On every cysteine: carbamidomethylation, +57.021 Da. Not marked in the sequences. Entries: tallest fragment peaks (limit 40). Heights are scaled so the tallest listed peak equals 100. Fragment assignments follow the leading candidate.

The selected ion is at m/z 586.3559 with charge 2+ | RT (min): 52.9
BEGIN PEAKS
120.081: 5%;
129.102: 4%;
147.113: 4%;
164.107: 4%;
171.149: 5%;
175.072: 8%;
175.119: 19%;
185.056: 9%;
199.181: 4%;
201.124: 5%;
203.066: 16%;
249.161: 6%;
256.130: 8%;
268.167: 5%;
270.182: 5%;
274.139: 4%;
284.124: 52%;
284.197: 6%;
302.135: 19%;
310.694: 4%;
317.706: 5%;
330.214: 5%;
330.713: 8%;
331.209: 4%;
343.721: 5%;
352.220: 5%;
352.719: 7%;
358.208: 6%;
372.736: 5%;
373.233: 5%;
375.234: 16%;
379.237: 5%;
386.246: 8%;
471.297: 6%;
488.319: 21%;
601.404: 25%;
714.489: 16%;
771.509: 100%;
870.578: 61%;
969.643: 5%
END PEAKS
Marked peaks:
| m/z | ion |
|---|---|
| 771.51 | y7 |
| 870.58 | y8 |
| 284.12 | b3-18 |
| 601.40 | y5 |
| 488.32 | y4 |
| 175.12 | y1 |
| 302.14 | b3 |
| 203.07 | b2 |
| 714.49 | y6 |
| 375.23 | y3 |
| 185.06 | b2-18 |
| 175.07 | a2 |
| 358.21 | y3-17 |
| 471.30 | y4-17 |
| 284.20 | internal-GLL |
| 201.12 | internal-LS |
| 270.18 | internal-VGL |
| 969.64 | y9 |
| 274.14 | a3 |
Rank 1: DSVVGLLLSLR
Est. probability: 99%
Molecular formula: C52H94N14O16 | Monoisotopic mass: 1170.6972 Da | Mass error: +0.0 ppm | Matched intensity: 78% | Bond coverage: 8 of 10 | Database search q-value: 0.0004 | Observed mass: 1170.697 Da | Order taken from the database: D1-S2, S9-L10

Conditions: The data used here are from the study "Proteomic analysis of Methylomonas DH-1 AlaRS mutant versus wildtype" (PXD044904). The sample was taken from Methylomonas sp. The sample: strain: DH-1; material: cells; medium: nitrate mineral salts medium with 20% methane. The digest was prepared with trypsin. Acquired on Q Exactive Plus with HCD.